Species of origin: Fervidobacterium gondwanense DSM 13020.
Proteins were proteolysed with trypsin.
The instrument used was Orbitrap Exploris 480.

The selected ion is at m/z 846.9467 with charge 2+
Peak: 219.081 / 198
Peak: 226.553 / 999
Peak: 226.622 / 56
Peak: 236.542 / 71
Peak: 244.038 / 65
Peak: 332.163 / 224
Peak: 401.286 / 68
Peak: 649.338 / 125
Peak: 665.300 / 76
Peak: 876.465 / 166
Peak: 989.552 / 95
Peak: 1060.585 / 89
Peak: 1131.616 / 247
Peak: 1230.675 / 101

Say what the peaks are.
649.338  y7
876.465  y9 +NL
989.552  y10 +L
1060.585  y11 +A
1131.616  y12 +A
1230.675  y13 +V
219.081  b2 +SM
332.163  b3 +L

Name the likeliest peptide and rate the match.
SMLMVAALNLGGMGVTK
Confidence: almost certain, 99%

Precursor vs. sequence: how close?
The error is +0.9 ppm relative to the theoretical m/z of 846.9459.